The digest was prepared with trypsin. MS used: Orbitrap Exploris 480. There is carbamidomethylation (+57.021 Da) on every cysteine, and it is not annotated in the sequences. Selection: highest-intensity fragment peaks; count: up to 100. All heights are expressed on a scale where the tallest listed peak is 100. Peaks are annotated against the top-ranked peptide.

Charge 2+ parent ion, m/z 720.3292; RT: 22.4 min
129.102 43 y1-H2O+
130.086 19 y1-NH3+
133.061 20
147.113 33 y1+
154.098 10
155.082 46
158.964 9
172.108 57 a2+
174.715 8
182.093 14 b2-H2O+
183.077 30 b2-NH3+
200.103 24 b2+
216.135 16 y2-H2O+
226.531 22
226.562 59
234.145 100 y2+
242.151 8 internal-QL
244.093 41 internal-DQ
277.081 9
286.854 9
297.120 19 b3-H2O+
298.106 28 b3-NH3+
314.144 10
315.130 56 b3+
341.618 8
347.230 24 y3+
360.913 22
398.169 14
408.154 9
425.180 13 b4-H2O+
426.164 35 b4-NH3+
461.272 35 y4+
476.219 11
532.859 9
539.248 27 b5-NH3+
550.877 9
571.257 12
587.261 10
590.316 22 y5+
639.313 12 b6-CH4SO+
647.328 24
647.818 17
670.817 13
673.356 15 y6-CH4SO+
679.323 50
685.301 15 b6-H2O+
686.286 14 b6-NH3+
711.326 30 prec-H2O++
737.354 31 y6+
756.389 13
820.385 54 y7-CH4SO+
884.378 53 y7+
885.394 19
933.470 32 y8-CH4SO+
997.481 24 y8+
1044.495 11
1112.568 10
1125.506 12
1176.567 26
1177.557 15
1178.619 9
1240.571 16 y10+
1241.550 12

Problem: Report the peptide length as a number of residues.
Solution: The peptide has 12 residues.

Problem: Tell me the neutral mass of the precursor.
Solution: 1438.644 Da, found by subtracting 1.00728 from the m/z and multiplying the difference by 2.

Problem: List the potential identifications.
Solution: QADQLM(ox)M(ox)ENISK, probability 0.99